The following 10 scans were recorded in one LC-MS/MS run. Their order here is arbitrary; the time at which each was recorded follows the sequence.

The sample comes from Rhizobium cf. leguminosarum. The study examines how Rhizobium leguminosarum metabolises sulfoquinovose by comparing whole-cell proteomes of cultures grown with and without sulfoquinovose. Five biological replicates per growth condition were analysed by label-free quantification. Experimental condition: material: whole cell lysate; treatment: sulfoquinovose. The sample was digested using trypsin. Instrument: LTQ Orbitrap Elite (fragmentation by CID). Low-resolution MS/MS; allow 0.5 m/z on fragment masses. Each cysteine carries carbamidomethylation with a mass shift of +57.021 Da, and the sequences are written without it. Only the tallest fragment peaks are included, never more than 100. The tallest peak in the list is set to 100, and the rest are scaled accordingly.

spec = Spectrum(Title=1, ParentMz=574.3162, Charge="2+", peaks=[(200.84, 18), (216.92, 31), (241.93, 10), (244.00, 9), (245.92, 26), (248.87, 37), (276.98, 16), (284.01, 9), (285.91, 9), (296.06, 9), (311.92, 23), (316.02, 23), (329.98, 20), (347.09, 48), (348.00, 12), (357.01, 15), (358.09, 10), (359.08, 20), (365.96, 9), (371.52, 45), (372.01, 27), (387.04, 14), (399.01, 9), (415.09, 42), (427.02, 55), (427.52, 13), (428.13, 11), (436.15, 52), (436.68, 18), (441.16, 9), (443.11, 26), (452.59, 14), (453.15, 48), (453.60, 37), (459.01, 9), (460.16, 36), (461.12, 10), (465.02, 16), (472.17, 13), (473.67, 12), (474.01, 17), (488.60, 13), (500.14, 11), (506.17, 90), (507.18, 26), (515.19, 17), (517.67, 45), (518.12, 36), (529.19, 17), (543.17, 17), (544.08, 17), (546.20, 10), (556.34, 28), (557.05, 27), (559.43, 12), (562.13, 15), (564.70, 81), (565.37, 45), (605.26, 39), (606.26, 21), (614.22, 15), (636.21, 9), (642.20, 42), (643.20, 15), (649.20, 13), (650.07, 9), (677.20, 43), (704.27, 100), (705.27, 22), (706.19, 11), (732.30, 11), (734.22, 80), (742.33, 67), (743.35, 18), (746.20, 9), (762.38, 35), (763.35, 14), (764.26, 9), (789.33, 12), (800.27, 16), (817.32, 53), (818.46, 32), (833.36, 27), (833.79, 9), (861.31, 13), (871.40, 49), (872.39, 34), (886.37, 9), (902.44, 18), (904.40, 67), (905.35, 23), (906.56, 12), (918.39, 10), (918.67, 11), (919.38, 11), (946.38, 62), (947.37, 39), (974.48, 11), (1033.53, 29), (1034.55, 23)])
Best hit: LYEHVFLAR (99%)
Fragment assignments: 245.92 y2 +AR, 359.08 y3 +L, 506.17 y4 +F, 605.26 y5 +V, 742.33 y6 +H, 871.40 y7 +E, 436.15 y7++, 517.67 y8++ +Y, 276.98 b2 +LY, 543.17 b4 +EH, 642.20 b5 +V, 789.33 b6 +F, 902.44 b7 +L, 565.37 precursor-H2O++, 507.18 y4 M+1, 643.20 b5 M+1, 743.35 y6 M+1, 872.39 y7 M+1
RT: 50.5 min

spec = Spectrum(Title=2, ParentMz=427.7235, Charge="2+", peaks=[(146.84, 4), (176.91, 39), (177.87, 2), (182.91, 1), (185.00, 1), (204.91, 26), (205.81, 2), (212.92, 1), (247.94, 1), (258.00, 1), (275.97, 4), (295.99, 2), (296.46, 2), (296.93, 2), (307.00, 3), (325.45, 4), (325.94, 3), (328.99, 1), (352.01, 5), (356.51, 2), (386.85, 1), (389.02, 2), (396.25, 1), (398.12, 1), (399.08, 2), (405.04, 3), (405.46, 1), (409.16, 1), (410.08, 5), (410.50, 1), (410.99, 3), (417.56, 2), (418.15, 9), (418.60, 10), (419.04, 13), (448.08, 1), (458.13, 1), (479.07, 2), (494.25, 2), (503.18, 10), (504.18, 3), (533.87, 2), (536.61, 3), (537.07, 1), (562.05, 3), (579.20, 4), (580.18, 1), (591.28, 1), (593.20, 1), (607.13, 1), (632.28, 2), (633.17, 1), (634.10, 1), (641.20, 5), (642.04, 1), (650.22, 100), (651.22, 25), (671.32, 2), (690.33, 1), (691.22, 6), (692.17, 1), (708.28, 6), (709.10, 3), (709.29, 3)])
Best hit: GFFNLEK (99%)
Fragment assignments: 275.97 y2 +EK, 389.02 y3 +L, 503.18 y4 +N, 650.22 y5 +F, 204.91 b2 +GF, 352.01 b3 +F, 579.20 b5 +NL, 708.28 b6 +E, 562.05 b5-NH3, 691.22 b6-NH3, 176.91 a2, 418.60 precursor-H2O++, 504.18 y4 M+1, 580.18 b5 M+1, 651.22 y5 M+1, 692.17 b6-NH3 M+1, 709.10 b6 M+1
RT: 53.9 min

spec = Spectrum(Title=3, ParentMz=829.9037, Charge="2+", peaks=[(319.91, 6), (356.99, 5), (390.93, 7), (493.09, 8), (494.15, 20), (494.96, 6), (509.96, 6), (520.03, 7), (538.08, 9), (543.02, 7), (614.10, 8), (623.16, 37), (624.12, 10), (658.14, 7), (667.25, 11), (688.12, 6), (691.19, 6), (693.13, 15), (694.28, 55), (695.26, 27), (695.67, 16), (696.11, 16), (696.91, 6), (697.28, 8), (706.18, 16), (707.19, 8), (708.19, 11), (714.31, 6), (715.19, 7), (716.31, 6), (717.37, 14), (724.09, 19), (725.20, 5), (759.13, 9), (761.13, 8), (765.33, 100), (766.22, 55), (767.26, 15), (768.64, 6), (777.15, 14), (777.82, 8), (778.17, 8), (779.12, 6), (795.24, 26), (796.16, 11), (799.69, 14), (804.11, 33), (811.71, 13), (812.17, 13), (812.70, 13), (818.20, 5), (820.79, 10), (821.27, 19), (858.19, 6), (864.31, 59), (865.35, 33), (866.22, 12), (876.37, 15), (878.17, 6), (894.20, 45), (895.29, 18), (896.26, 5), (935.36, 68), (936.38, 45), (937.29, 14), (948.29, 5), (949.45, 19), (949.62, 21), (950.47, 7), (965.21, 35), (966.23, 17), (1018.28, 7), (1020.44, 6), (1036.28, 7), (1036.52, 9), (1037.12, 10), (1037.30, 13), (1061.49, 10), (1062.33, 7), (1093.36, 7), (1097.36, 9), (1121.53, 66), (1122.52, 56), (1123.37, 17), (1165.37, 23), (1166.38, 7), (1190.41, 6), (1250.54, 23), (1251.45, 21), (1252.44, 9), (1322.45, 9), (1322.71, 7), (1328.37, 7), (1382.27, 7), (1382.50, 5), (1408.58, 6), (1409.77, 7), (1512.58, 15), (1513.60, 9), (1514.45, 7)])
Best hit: YSSAEWAVAAEYAIK (99%)
Fragment assignments: 494.15 y4, 623.16 y5 +E, 694.28 y6 +A, 765.33 y7 +A, 864.31 y8 +V, 935.36 y9 +A, 1121.53 y10 +W, 1250.54 y11 +E, 1408.58 y13 +SA, 538.08 b5, 724.09 b6 +W, 795.24 b7 +A, 894.20 b8 +V, 965.21 b9 +A, 1036.28 b10 +A, 1165.37 b11 +E, 1328.37 b12 +Y, 1512.58 b14 +AI, 319.91 b3-H2O, 390.93 b4-H2O, 520.03 b5-H2O, 706.18 b6-H2O, 777.15 b7-H2O, 948.29 b9-NH3, 1018.28 b10-H2O, 1382.50 b13-NH3, 820.79 precursor-H2O++, 494.96 y4 M+1, 624.12 y5 M+1, 695.26 y6 M+1, 707.19 b6-H2O M+1, 725.20 b6 M+1, 766.22 y7 M+1, 796.16 b7 M+1, 865.35 y8 M+1, 895.29 b8 M+1, 936.38 y9 M+1, 966.23 b9 M+1, 1122.52 y10 M+1, 1166.38 b11 M+1, 1251.45 y11 M+1, 1513.60 b14 M+1
RT: 79.6 min

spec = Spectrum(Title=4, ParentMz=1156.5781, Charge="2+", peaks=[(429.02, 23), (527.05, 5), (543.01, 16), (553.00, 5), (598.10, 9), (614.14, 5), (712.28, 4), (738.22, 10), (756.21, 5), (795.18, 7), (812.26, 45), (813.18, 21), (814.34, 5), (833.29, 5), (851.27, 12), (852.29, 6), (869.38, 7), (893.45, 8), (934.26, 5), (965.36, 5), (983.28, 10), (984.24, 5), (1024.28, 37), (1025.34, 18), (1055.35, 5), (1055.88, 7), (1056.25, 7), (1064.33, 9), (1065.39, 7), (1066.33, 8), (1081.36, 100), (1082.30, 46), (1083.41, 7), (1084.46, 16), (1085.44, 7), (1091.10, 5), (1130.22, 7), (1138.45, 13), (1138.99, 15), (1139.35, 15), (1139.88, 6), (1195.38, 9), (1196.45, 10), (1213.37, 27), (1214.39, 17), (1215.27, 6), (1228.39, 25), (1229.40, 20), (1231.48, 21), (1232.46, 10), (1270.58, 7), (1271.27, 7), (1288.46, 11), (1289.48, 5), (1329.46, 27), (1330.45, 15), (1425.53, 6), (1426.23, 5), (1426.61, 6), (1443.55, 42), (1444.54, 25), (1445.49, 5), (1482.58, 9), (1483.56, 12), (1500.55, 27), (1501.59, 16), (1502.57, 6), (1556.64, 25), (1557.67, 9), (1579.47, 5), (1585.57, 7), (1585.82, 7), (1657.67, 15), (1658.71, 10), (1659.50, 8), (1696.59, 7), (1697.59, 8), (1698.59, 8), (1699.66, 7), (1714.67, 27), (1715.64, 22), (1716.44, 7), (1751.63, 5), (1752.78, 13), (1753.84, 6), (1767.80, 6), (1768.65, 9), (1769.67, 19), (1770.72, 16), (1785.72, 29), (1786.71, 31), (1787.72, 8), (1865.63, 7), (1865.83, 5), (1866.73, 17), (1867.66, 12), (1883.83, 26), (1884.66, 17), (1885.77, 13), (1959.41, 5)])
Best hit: IAGDAVAGTLNTFGPDPTANPANK (99%)
Fragment assignments: 429.02 y4, 543.01 y5 +N, 614.14 y6 +A, 812.26 y8 +PT, 1024.28 y10 +PD, 1081.36 y11 +G, 1228.39 y12 +F, 1329.46 y13 +T, 1443.55 y14 +N, 1556.64 y15 +L, 1657.67 y16 +T, 1714.67 y17 +G, 1785.72 y18 +A, 893.45 y18++, 527.05 b6, 598.10 b7 +A, 756.21 b9 +GT, 869.38 b10 +L, 983.28 b11 +N, 1084.46 b12 +T, 1231.48 b13 +F, 1288.46 b14 +G, 1500.55 b16 +PD, 1769.67 b19 +PTA, 1883.83 b20 +N, 795.18 y8-NH3, 1425.53 y14-H2O, 1696.59 y17-H2O, 1697.59 y17-NH3, 1767.80 y18-H2O, 1768.65 y18-NH3, 1055.35 y22-H2O++, 738.22 b9-H2O, 851.27 b10-H2O, 965.36 b11-H2O, 1066.33 b12-H2O, 1213.37 b13-H2O, 1270.58 b14-H2O, 1482.58 b16-H2O, 1483.56 b16-NH3, 1751.63 b19-H2O, 1752.78 b19-NH3, 1865.83 b20-H2O, 1064.33 y11-NH3 or y22++, 1866.73 b20-NH3 or y19-H2O, 813.18 y8 M+1, 984.24 b11 M+1, 1025.34 y10 M+1, 1082.30 y11 M+1, 1085.44 b12 M+1, 1214.39 b13-H2O M+1, 1229.40 y12 M+1, 1232.46 b13 M+1, 1289.48 b14 M+1, 1330.45 y13 M+1, 1444.54 y14 M+1, 1501.59 b16 M+1, 1557.67 y15 M+1, 1658.71 y16 M+1, 1715.64 y17 M+1, 1753.84 b19-NH3 M+1, 1770.72 b19 M+1, 1786.71 y18 M+1, 1884.66 b20 M+1
RT: 70.5 min

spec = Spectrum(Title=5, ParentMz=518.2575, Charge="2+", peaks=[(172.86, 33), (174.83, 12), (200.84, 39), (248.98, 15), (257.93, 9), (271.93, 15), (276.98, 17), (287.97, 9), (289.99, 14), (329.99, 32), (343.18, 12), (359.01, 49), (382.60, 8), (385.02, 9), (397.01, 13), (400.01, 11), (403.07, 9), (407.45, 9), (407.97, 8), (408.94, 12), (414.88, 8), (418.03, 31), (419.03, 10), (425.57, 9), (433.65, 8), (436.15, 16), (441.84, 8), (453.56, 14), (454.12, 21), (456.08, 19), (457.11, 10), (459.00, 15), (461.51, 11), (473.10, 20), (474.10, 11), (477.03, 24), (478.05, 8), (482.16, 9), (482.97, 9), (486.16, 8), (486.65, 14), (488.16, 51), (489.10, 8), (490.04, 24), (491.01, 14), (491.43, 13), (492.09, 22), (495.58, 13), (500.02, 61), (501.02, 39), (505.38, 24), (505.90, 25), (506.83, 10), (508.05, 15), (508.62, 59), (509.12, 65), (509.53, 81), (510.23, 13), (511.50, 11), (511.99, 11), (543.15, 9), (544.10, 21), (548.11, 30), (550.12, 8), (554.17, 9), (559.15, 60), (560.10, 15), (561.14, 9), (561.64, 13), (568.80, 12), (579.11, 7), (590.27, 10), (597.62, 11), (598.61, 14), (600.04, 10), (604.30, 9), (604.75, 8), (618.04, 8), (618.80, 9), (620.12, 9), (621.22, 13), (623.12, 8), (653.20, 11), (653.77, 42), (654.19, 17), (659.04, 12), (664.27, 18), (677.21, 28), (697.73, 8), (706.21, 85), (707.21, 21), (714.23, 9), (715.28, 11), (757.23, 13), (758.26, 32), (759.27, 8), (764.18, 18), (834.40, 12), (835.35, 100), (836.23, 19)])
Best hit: SLEFAESPR (99%)
Fragment assignments: 359.01 y3 +SPR, 488.16 y4 +E, 559.15 y5 +A, 706.21 y6 +F, 835.35 y7 +E, 418.03 y7++, 200.84 b2 +SL, 329.99 b3 +E, 477.03 b4 +F, 548.11 b5 +A, 677.21 b6 +E, 764.18 b7 +S, 172.86 a2, 509.12 precursor-H2O++, 478.05 b4 M+1, 489.10 y4 M+1, 560.10 y5 M+1, 707.21 y6 M+1, 836.23 y7 M+1
RT: 35.9 min

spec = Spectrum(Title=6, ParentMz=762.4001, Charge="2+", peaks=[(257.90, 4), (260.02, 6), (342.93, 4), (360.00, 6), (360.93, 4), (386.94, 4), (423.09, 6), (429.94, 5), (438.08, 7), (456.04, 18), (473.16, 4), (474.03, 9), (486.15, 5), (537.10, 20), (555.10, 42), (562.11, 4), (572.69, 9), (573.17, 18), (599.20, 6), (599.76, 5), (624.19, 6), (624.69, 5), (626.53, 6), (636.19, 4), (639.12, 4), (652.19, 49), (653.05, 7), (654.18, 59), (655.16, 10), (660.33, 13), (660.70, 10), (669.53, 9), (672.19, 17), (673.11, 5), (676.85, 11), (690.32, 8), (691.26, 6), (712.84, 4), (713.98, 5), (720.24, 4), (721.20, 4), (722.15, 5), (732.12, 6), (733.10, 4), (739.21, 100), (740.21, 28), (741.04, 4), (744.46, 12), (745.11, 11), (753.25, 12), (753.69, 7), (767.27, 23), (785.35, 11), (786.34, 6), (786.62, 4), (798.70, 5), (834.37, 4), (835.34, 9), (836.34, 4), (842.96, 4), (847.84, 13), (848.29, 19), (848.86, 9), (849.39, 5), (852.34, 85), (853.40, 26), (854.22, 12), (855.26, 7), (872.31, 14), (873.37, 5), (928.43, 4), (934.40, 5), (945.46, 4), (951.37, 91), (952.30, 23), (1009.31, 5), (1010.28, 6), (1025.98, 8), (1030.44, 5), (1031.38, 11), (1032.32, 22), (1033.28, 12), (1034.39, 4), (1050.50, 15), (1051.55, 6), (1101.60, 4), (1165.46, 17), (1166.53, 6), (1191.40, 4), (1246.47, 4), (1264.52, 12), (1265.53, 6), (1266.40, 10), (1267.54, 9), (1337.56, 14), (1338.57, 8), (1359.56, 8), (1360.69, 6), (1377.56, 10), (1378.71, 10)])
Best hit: SVATDVVLSDNYIK (99%)
Fragment assignments: 260.02 y2 +IK, 423.09 y3 +Y, 537.10 y4 +N, 652.19 y5 +D, 739.21 y6 +S, 852.34 y7 +L, 951.37 y8 +V, 1050.50 y9 +V, 1165.46 y10 +D, 1266.40 y11 +T, 1337.56 y12 +A, 474.03 b5, 573.17 b6 +V, 672.19 b7 +V, 785.35 b8 +L, 872.31 b9 +S, 1264.52 b12 +DNY, 1377.56 b13 +I, 722.15 y6-NH3, 834.37 y7-H2O, 835.34 y7-NH3, 934.40 y8-NH3, 660.33 y12-H2O++, 456.04 b5-H2O, 555.10 b6-H2O, 654.18 b7-H2O, 767.27 b8-H2O, 1246.47 b12-H2O, 1359.56 b13-H2O, 753.25 precursor-H2O++, 653.05 y5 M+1, 655.16 b7-H2O M+1, 673.11 b7 M+1, 740.21 y6 M+1, 786.34 b8 M+1, 836.34 y7-NH3 M+1, 853.40 y7 M+1, 873.37 b9 M+1, 952.30 y8 M+1, 1051.55 y9 M+1, 1166.53 y10 M+1, 1265.53 b12 M+1, 1267.54 y11 M+1, 1338.57 y12 M+1, 1360.69 b13-H2O M+1, 1378.71 b13 M+1
RT: 66.2 min

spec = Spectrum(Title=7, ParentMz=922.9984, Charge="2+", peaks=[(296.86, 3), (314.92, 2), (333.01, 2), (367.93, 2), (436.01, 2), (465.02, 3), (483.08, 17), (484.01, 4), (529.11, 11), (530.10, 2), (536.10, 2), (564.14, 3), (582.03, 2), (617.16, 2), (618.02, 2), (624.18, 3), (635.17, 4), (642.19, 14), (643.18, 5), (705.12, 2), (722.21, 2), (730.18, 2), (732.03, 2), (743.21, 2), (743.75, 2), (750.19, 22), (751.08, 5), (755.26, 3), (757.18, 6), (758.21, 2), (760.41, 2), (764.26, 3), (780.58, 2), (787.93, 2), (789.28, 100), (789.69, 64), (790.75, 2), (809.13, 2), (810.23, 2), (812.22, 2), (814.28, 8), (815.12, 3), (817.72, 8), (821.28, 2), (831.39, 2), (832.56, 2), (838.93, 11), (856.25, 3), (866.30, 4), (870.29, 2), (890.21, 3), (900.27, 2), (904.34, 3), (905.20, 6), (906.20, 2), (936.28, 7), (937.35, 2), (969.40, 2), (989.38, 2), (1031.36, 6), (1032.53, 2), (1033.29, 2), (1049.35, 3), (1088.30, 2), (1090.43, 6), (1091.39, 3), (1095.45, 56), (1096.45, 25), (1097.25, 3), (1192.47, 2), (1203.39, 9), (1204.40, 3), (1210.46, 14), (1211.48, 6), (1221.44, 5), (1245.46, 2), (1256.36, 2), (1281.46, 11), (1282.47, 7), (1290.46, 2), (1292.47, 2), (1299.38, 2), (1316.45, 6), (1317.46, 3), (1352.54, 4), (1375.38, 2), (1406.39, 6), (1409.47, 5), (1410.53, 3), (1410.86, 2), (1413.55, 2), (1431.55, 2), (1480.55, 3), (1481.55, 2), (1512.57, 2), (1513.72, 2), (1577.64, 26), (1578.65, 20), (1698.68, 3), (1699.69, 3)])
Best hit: PAVPAGAADPALGDLPVWK (99%)
Fragment assignments: 333.01 y2 +WK, 529.11 y4 +PV, 642.19 y5 +L, 757.18 y6 +D, 814.28 y7 +G, 1095.45 y10 +PAL, 1210.46 y11 +D, 1281.46 y12 +A, 1352.54 y13 +A, 1409.47 y14 +G, 1480.55 y15 +A, 1577.64 y16 +P, 789.28 y16++, 838.93 y17++ +V, 564.14 b7, 635.17 b8 +A, 750.19 b9 +D, 1031.36 b12 +PAL, 1203.39 b14 +GD, 1316.45 b15 +L, 1413.55 b16 +P, 1512.57 b17 +V, 1698.68 b18 +W, 624.18 y5-H2O, 1192.47 y11-H2O, 617.16 b8-H2O, 900.27 b11-H2O, 465.02 a6, 536.10 a7, 530.10 y4 M+1, 643.18 y5 M+1, 751.08 b9 M+1, 758.21 y6 M+1, 815.12 y7 M+1, 1032.53 b12 M+1, 1096.45 y10 M+1, 1204.40 b14 M+1, 1211.48 y11 M+1, 1282.47 y12 M+1, 1317.46 b15 M+1, 1410.53 y14 M+1, 1481.55 y15 M+1, 1513.72 b17 M+1, 1578.65 y16 M+1, 1699.69 b18 M+1
RT: 86.7 min

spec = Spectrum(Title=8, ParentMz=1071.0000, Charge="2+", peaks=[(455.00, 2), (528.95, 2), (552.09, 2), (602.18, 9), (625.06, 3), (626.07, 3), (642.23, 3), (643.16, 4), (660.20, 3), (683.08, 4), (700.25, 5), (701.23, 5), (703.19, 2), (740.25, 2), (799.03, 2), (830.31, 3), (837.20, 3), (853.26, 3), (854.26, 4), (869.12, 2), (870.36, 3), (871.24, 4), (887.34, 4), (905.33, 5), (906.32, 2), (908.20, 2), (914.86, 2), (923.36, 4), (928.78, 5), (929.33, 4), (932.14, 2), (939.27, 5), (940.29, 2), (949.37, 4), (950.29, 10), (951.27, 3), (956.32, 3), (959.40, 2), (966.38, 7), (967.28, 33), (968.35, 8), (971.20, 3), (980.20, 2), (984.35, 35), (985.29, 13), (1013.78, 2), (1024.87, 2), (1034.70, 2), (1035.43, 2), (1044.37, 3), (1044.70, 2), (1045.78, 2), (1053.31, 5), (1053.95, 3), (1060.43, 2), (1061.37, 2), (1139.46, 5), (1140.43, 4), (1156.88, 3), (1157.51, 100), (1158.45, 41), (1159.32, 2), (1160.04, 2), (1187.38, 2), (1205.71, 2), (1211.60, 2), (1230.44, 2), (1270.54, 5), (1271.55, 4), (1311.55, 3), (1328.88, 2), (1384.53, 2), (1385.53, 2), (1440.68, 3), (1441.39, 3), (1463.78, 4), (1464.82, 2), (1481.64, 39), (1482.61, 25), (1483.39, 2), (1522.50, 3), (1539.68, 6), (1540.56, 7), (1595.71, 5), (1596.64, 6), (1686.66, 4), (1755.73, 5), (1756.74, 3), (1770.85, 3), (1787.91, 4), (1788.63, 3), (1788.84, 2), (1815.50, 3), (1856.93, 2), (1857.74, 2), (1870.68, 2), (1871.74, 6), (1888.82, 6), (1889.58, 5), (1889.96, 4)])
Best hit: NGITCNPNIPTEEVFTTPH (99%)
Fragment assignments: 602.18 y5, 830.31 y7 +EV, 959.40 y8 +E, 1157.51 y10 +PT, 1270.54 y11 +I, 1384.53 y12 +N, 1481.64 y13 +P, 1595.71 y14 +N, 1755.73 y15 +C, 660.20 b6, 871.24 b8 +PN, 984.35 b9 +I, 1311.55 b12 +PTE, 1440.68 b13 +E, 1539.68 b14 +V, 1686.66 b15 +F, 1888.82 b17 +TT, 1139.46 y10-H2O, 642.23 b6-H2O, 643.16 b6-NH3, 740.25 b7-NH3, 853.26 b8-H2O, 854.26 b8-NH3, 966.38 b9-H2O, 967.28 b9-NH3, 1871.74 b17-NH3, 968.35 b9-NH3 M+1, 985.29 b9 M+1, 1140.43 y10-H2O M+1, 1158.45 y10 M+1, 1271.55 y11 M+1, 1385.53 y12 M+1, 1482.61 y13 M+1, 1540.56 b14 M+1, 1596.64 y14 M+1, 1756.74 y15 M+1
RT: 72.5 min

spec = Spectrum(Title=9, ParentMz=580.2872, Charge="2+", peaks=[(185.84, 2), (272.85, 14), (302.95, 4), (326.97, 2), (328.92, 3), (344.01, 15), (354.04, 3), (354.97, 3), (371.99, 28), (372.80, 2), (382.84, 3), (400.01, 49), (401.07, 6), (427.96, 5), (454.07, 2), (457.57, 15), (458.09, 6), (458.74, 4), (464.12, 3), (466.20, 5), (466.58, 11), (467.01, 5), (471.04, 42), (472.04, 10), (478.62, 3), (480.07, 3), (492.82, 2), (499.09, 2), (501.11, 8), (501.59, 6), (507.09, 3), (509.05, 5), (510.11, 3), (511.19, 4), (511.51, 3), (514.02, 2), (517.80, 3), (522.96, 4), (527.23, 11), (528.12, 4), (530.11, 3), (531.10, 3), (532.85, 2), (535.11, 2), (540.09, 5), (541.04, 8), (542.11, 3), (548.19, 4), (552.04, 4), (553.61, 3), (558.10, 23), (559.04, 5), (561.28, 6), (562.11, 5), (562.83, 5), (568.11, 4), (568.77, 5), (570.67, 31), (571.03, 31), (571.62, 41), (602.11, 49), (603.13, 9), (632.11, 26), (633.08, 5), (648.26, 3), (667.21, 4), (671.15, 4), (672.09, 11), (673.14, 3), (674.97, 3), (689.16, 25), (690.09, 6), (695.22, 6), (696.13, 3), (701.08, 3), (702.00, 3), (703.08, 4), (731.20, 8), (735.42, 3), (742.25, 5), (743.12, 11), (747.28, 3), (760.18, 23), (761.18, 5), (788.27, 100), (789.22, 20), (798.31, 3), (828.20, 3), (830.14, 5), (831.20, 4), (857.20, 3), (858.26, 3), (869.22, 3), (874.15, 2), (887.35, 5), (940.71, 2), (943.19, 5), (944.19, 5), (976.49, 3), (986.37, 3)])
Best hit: SANVWMAPGAR (99%)
Fragment assignments: 302.95 y3 +GAR, 400.01 y4 +P, 471.04 y5 +A, 602.11 y6 +M, 788.27 y7 +W, 887.35 y8 +V, 272.85 b3 +SAN, 371.99 b4 +V, 558.10 b5 +W, 689.16 b6 +M, 760.18 b7 +A, 857.20 b8 +P, 454.07 y5-NH3, 354.04 b4-H2O, 540.09 b5-H2O, 541.04 b5-NH3, 671.15 b6-H2O, 672.09 b6-NH3, 742.25 b7-H2O, 743.12 b7-NH3, 344.01 a4, 571.03 precursor-H2O++, 372.80 b4 M+1, 401.07 y4 M+1, 472.04 y5 M+1, 542.11 b5-NH3 M+1, 559.04 b5 M+1, 603.13 y6 M+1, 673.14 b6-NH3 M+1, 690.09 b6 M+1, 761.18 b7 M+1, 789.22 y7 M+1
RT: 40.6 min

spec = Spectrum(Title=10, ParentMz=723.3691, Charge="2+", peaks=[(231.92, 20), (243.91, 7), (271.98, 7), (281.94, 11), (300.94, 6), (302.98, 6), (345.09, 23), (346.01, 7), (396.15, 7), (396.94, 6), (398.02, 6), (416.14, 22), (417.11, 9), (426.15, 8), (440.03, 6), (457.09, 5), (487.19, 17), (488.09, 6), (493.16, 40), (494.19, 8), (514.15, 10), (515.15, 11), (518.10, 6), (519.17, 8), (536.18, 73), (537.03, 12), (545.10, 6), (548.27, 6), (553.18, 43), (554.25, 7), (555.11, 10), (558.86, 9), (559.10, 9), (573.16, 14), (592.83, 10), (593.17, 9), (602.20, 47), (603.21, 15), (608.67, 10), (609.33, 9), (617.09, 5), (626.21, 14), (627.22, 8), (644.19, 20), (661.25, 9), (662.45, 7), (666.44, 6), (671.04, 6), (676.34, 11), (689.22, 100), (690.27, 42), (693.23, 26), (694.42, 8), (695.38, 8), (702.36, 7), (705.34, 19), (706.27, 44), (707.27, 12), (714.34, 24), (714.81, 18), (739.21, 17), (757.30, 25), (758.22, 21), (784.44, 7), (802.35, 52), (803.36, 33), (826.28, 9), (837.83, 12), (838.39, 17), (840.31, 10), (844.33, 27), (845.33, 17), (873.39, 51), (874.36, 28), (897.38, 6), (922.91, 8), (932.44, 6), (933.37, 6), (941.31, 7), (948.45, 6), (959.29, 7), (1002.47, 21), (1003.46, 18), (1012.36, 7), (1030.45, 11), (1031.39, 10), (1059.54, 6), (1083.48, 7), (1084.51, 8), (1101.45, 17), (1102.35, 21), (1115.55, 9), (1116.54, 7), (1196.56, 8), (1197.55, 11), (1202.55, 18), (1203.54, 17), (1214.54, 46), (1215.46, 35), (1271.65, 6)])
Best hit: GWSLEALSDAALGR (99%)
Fragment assignments: 231.92 y2 +GR, 345.09 y3 +L, 416.14 y4 +A, 487.19 y5 +A, 602.20 y6 +D, 689.22 y7 +S, 802.35 y8 +L, 873.39 y9 +A, 1002.47 y10 +E, 1115.55 y11 +L, 1202.55 y12 +S, 243.91 b2 +GW, 573.16 b5 +SLE, 644.19 b6 +A, 757.30 b7 +L, 844.33 b8 +S, 959.29 b9 +D, 1030.45 b10 +A, 1101.45 b11 +A, 1214.54 b12 +L, 1271.65 b13 +G, 784.44 y8-H2O, 426.15 b4-H2O, 555.11 b5-H2O, 626.21 b6-H2O, 739.21 b7-H2O, 826.28 b8-H2O, 941.31 b9-H2O, 1012.36 b10-H2O, 1083.48 b11-H2O, 1196.56 b12-H2O, 302.98 a3, 545.10 a5, 714.34 precursor-H2O++, 488.09 y5 M+1, 603.21 y6 M+1, 690.27 y7 M+1, 803.36 y8 M+1, 845.33 b8 M+1, 874.36 y9 M+1, 1116.54 y11 M+1, 1203.54 y12 M+1, 1215.46 b12 M+1
RT: 94.0 min